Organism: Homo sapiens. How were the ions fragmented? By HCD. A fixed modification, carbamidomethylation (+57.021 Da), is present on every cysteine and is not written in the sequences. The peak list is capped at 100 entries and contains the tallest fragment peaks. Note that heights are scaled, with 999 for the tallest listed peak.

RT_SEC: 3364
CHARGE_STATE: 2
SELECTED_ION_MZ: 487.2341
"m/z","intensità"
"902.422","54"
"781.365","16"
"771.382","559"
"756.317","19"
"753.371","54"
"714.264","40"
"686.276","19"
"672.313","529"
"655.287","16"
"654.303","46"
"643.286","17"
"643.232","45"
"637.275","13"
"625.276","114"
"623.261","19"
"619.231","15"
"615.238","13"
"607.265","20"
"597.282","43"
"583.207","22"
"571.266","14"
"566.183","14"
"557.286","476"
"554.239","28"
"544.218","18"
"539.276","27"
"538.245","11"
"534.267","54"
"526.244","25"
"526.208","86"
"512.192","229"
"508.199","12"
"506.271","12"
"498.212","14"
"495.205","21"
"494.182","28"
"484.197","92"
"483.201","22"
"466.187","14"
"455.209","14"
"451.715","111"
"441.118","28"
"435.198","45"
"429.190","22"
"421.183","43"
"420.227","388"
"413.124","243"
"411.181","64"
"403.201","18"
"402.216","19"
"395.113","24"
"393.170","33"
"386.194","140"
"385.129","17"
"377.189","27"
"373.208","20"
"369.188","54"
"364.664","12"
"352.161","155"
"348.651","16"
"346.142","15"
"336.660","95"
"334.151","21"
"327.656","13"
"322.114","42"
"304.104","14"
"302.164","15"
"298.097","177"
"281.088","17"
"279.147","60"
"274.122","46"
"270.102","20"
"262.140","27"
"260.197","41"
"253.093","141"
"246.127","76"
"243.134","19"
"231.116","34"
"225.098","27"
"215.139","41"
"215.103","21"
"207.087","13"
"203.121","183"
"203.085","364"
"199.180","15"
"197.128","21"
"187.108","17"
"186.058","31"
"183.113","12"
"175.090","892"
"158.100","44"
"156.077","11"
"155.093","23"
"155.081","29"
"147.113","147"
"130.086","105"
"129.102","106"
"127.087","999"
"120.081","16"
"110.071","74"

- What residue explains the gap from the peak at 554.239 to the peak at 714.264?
  The gap comes to 160.025. The residue that fits is cysteine (C) with carbamidomethylation, residue mass 160.031.

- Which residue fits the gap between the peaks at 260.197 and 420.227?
  The residue mass of cysteine (C) with carbamidomethylation is 160.031, which matches the gap of 160.030.

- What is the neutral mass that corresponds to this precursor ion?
  By the relation M = (m/z − 1.00728) × 2, M is 972.454 Da.

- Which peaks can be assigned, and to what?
  147.113 y1, 260.197 y2, 420.227 y3, 557.286 y4, 279.147 y4^2, 672.313 y5, 336.660 y5^2, 771.382 y6, 386.194 y6^2, 902.422 y7, 451.715 y7^2, 203.085 b2, 554.239 b5, 714.264 b6, 129.102 y1-H2O, 130.086 y1-NH3, 402.216 y3-H2O, 403.201 y3-NH3, 539.276 y4-H2O, 654.303 y5-H2O, 655.287 y5-NH3, 327.656 y5-H2O^2, 753.371 y6-H2O, 377.189 y6-H2O^2, 175.090 a2, 526.244 a5, 686.276 a6, 187.108 internal VD-CO, 203.121 internal MV-CO, 215.103 internal VD, 225.098 internal DH-CO, 231.116 internal MV, 246.127 internal CL-CO, 253.093 internal DH, 270.102 internal HC-CO, 274.122 internal CL, 298.097 internal HC, 346.142 internal MVD, 352.161 internal VDH, 411.181 internal HCL, 413.124 internal DHC, 483.201 internal MVDH, 512.192 internal VDHC, 526.208 internal DHCL, 110.071 imm. H

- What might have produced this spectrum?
  AMVDHCLK
How sure: confident